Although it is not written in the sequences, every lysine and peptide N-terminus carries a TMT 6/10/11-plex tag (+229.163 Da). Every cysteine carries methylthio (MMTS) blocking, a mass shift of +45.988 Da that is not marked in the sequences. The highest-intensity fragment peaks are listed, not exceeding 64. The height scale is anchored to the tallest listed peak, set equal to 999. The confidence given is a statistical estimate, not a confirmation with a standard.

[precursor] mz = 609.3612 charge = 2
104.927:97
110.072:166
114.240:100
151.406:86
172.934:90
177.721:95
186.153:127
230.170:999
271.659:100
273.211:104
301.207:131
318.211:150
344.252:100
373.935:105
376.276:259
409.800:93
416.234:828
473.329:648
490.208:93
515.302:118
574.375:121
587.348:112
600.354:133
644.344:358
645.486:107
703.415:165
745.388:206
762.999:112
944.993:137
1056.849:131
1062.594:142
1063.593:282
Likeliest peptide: ADVETPK
Probability: 99%
Could also be: -
PTMs: only the fixed ones | Formula: C48[13C]8H94N10[15N]2O17 | Calculated mass: 1216.7069 Da | Mass error: +0.8 ppm | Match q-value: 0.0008 | From protein: Angiotensinogen (AGT, G1SDD6) | Residues: 48-54 | Organism: Oryctolagus cuniculus | Precursor neutral mass: 1216.708 Da | Stretches of unproven order: none
Fragment annotation: 230.170 = tag ion, 273.211 = a1, 301.207 = b1, 376.276 = y1, 416.234 = b2, 473.329 = y2, 515.302 = b3, 574.375 = y3, 600.354 = p-H2O++, 644.344 = b4, 703.415 = y4, 745.388 = b5

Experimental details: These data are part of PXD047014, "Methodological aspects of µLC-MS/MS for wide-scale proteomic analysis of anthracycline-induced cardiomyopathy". Material from Oryctolagus cuniculus was analysed. Sample conditions: strain: New Zealand White; material: left ventricular myocardium; tmt channels: daunorubicin-treated and saline control, 3 animals each. Proteolysis: trypsin. Recorded with HCD fragmentation (instrument: Q Exactive).